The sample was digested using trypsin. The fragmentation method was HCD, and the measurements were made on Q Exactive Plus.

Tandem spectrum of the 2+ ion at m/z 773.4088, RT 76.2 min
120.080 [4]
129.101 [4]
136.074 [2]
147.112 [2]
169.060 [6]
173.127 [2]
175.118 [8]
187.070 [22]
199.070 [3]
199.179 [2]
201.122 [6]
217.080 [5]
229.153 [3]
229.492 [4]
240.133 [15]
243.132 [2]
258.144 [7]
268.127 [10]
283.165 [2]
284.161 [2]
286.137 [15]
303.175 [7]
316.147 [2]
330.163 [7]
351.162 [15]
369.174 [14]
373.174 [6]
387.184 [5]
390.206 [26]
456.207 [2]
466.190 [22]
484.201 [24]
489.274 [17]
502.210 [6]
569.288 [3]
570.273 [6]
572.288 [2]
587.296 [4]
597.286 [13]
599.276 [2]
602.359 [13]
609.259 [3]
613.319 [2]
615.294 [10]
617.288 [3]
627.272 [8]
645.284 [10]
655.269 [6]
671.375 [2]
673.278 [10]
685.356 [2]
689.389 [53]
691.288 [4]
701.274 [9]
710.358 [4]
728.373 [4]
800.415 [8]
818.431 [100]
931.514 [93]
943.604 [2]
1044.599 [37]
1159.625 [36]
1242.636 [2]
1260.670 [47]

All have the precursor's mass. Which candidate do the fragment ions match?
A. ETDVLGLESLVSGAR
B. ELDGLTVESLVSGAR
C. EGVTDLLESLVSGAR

EGVTDLLESLVSGAR, option C.

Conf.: 0.99
Assigned peaks: 818.431 is y8, 931.514 is y9, 689.389 is y7, 1260.670 is y12, 1044.599 is y10, 1159.625 is y11, 390.206 is y4, 484.201 is b5-H2O, 187.070 is b2, 489.274 is y5, 286.137 is b3, 369.174 is b4-H2O, 597.286 is b6-H2O, 602.359 is y6, 268.127 is b3-H2O, 615.294 is b6, 800.415 is y8-H2O, 175.118 is y1, 258.144 is a3, 303.175 is y3, 330.163 is internal TDL, 201.122 is internal VT, 169.060 is b2-H2O, 502.210 is b5, 387.184 is b4, 217.080 is internal TD, 728.373 is b7, 587.296 is a6, 199.070 is internal TD-H2O, 243.132 is internal LE, 173.127 is internal VT-CO, 671.375 is y7-H2O, 316.147 is internal VTD